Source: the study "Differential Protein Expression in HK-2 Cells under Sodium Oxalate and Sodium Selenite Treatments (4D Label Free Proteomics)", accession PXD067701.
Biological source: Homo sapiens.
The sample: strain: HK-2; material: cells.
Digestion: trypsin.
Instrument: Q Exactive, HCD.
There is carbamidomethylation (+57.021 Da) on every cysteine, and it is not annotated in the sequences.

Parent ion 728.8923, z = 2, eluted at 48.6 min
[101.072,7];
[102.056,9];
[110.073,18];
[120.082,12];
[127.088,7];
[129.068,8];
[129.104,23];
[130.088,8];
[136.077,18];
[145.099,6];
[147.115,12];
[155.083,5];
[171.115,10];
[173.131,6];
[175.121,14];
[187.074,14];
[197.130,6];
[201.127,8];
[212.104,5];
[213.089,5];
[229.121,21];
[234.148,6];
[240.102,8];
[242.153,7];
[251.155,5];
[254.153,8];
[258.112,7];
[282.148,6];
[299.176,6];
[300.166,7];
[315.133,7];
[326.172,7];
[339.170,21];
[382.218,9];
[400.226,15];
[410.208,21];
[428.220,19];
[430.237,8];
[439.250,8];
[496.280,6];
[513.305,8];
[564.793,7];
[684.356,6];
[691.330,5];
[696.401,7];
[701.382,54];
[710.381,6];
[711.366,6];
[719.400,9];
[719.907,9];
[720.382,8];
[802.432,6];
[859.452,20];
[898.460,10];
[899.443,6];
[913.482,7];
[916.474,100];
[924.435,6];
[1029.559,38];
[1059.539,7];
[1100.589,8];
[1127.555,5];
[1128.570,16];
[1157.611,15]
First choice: EGIGAIGGTPPAFNR
How sure: 0.99
Modifications: none
Elemental formula: C64H101N19O20
Error: +15.8 ppm
Explained intensity: 57%
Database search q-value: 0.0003
From protein: Non-POU domain-containing octamer-binding protein (NONO, Q15233)
Residues: 442-456
Protein's organism: Homo sapiens
Measured neutral mass: 1455.770 Da
Termini: one end was not made by the enzyme
Fragment annotation: 175.12 is y1; 701.38 is y6; 802.43 is y7; 859.45 is y8; 916.47 is y9; 1029.56 is y10; 1100.59 is y11; 1157.61 is y12; 187.07 is b2; 428.22 is b5; 684.36 is y6-NH3; 898.46 is y9-H2O; 899.44 is y9-NH3; 282.15 is b3-H2O; 339.17 is b4-H2O; 410.21 is b5-H2O; 102.06 is a1; 400.23 is a5; 720.38 is p-NH3^2; 101.07 is int GA-CO; 129.07 is int GA; 171.12 is int GI; 242.15 is int IGA; 299.18 is int GIGA; 120.08 is imm. F